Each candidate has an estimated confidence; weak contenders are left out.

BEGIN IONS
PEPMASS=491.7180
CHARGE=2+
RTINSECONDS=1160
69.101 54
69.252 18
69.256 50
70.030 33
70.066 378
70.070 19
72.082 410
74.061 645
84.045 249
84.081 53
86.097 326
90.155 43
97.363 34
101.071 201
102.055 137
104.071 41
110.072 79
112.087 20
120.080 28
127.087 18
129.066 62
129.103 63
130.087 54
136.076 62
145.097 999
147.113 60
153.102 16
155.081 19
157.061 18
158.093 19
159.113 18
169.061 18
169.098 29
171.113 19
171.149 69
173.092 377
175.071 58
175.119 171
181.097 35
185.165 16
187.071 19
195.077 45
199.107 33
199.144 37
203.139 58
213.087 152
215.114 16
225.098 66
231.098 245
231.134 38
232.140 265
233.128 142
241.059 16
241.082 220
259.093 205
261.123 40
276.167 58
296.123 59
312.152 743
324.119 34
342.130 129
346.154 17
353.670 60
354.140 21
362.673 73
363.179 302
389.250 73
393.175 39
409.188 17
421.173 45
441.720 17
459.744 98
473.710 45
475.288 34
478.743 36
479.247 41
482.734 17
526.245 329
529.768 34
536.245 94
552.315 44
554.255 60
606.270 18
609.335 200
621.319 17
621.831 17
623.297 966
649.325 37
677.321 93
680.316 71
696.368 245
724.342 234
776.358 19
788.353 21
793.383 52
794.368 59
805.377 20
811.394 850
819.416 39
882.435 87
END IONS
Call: EETPYMGR
Est. probability: 0.99
Elemental formula: C41H63N11O15S
Precursor error: -1.2 ppm
Share of listed intensity explained: 45%
Bond coverage: 6 of 7
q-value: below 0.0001
Source protein: ferredoxin--NADP(+) reductase (Pden_0658, A1AZS6)
Location: 202-209
Organism: Paracoccus denitrificans
Annotated peaks: P immonium (70.07), T immonium (74.06), E-H2O immonium (84.05), a1 (102.06), R-NH3 immonium (112.09), Y immonium (136.08), y1-NH3 (158.09), y1 (175.12), y2-NH3 (215.11), a2 (231.10), y2 (232.14), b2-H2O (241.08), b2 (259.09), y5²⁺ (312.15), b3-H2O (342.13), y3-NH3 (346.15), y6-H2O²⁺ (353.67), y6²⁺ (362.67), y3 (363.18), y4 (526.25), y5-NH3 (606.27), y5 (623.30), y6 (724.34)
Probable co-eluting peptide: SHELSIQGQESTR (3+, m/z 491.24): b2 (225.10), y2 (276.17), b3 (354.14), b5 (554.26), y6 (677.32), y7 (805.38)

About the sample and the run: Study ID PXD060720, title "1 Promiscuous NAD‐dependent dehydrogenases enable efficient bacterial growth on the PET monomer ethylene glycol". The sample was prepared from Paracoccus denitrificans SD1. Enzyme: trypsin. These are HCD spectra acquired on Orbitrap Exploris 480.